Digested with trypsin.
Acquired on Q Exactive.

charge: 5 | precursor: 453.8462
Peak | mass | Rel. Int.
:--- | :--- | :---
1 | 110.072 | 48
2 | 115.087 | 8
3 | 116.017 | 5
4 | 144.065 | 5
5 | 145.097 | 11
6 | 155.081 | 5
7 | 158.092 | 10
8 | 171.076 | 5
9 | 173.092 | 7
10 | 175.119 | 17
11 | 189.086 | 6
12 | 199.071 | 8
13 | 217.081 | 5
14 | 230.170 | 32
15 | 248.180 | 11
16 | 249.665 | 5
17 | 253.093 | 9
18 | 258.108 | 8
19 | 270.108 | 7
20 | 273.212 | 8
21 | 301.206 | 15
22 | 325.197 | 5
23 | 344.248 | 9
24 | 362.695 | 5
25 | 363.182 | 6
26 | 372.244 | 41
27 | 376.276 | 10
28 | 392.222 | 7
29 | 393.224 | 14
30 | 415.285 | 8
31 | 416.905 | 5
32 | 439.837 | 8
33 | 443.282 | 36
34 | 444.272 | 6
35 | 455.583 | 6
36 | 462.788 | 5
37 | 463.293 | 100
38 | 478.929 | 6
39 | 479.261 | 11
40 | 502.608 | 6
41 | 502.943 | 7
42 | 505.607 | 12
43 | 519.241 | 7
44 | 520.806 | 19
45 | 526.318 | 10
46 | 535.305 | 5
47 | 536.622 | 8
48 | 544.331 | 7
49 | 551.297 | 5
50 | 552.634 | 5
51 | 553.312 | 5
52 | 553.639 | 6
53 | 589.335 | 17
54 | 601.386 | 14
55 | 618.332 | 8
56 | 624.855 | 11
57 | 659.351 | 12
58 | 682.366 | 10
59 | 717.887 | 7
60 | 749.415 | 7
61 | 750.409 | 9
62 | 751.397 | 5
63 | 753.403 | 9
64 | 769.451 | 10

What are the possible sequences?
{"[+229.1629]-AAATDTAADAHDPARPGAK[+229.1629]": 0.99}

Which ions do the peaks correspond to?
* 376.28 = y1
* 601.39 = y4
* 463.29 = y7++
* 520.81 = y8++
* 589.34 = y9++
* 393.22 = y9+++
* 624.86 = y10++
* 416.91 = y10+++
* 682.37 = y11++
* 717.89 = y12++
* 478.93 = y12+++
* 753.40 = y13++
* 502.61 = y13+++
* 301.21 = b1
* 372.24 = b2
* 443.28 = b3
* 544.33 = b4
* 659.35 = b5
* 526.32 = b4-H2O
* 273.21 = a1
* 344.25 = a2
* 415.29 = a3
* 145.10 = internal AT-CO
* 155.08 = internal PG
* 173.09 = internal AT
* 189.09 = internal TD-CO
* 199.07 = internal TD-H2O
* 217.08 = internal TD
* 253.09 = internal HD
* 258.11 = internal AAD
* 325.20 = internal PAR
* 110.07 = immonium H
* 230.17 = cleaved tag
* 502.94 = y13+++ iso1

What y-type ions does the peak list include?
y1, y4, y7, y8, y9, y10, y11, y12 and y13.

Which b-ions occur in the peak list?
b1, b2, b3, b4 and b5.

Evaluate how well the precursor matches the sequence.
Theory gives m/z 453.8456; the error is then +1.4 ppm.

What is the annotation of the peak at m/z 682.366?
At m/z 682.366 the ion is y11++, which denotes the last 11 residues (DAHDPARPGAK), charge 2+.